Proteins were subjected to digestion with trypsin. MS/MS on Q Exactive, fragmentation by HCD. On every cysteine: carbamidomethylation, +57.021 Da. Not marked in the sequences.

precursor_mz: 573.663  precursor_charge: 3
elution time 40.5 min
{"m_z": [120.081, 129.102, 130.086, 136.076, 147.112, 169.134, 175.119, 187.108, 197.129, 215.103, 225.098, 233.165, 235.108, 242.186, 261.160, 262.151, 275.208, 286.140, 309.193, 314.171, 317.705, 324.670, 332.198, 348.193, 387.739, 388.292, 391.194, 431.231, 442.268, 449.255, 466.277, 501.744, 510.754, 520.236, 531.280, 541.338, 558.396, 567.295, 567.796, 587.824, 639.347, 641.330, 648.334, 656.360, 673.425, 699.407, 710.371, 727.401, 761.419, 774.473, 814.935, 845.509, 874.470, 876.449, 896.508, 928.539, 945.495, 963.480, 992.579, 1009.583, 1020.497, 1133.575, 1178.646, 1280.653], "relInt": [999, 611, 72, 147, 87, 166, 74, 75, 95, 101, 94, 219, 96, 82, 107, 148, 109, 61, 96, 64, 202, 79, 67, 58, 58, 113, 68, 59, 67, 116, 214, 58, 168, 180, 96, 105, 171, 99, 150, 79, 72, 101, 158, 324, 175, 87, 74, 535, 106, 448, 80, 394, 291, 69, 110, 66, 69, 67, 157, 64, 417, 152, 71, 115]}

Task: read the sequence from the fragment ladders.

The precursor appears at m/z 573.663 with charge 3+; its neutral mass is 1717.967 Da.

y series (read from the C-terminus; start 19.018, water plus a proton):
y1 147.112: +128.094 = K
y2 275.208: +128.096 = K
y3 388.292: +113.084 = L/I
y5 558.396: +170.104 = perhaps A + V, or G + L/I (order unknown)
y6 673.425: +115.029 = D
y7 774.473: +101.048 = T
y8 845.509: +71.036 = A
y9 992.579: +147.070 = F
y? 1178.646: +186.067 = perhaps W, or A + D, or E + G (order unknown)
Remaining mass between the last y ion and MH+: 540.33 = a gap that this step does not resolve

The b ions, taken from the N-terminus, build up from a proton (1.007):
b? 442.268: +441.261 = a gap that this step does not resolve
b? 541.338: +99.070 = V
b? 656.360: +115.022 = D
b? 727.401: +71.041 = A
b? 874.470: +147.069 = F
b? 945.495: +71.025 = A

Combined: <441.261>VDAFATD<170.104>LKK. These steps give only the mass of each gap. L = Leu or Ile.

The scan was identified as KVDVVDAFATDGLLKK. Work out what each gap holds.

441.261 Da is KVDV, whose residues add up to 441.259.
170.104 Da is GL, whose residues add up to 170.106.
Its calculated mass is 1717.961 Da, and the precursor gives 1717.967.

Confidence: 0.99
Peaks accounted for: F immonium 120.081; y1-H2O 129.102; y1-NH3 130.086; y1 147.112; internal VD-CO 187.108; internal VD 215.103; internal LK 242.186; y2 275.208; internal VDA 286.140; internal VDV 314.171; y7²⁺ 387.739; y3 388.292; b4 442.268; b5 541.338; y5 558.396; y12²⁺ 639.347; b6 656.360; y6 673.425; a7 699.407; b7-NH3 710.371; b7 727.401; y7 774.473; y8 845.509; b8 874.470; b9 945.495; y9 992.579; y11 1178.646